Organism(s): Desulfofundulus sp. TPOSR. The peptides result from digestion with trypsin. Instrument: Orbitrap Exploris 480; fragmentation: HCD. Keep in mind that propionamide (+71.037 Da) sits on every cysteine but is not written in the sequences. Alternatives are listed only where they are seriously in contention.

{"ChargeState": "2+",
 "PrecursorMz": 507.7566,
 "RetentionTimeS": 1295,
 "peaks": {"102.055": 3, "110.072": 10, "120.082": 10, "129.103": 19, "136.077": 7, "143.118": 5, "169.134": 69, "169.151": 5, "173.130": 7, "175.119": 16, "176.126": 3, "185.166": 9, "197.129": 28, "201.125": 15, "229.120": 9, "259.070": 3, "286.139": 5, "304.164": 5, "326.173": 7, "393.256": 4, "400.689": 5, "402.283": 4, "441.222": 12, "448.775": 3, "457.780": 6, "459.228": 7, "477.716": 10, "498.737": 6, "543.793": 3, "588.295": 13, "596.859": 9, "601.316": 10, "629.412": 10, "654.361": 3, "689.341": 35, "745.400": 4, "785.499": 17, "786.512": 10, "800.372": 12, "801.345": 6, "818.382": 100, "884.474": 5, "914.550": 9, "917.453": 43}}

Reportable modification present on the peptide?
No modification to report.

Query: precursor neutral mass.
Take the m/z, subtract 1.00728, multiply what remains by 2, and you get 1013.499 Da.

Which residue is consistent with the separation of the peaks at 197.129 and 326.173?
The spacing comes out at 129.044. That corresponds to glutamate (E), residue mass 129.043.

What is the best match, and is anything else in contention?
PVETFHER
Estimated probability: 99%

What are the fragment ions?
- y1, 175.119
- y2, 304.164
- y3, 441.222
- y4, 588.295
- y5, 689.341
- y6, 818.382
- y7, 917.453
- y7^2+, 459.228
- b2, 197.129
- b3, 326.173
- y4-NH3^2+, 286.139
- y6-H2O, 800.372
- y6-H2O^2+, 400.689
- a2, 169.134
- int(VE-CO), 201.125
- int(VE), 229.120
- E immonium, 102.055
- H immonium, 110.072
- F immonium, 120.082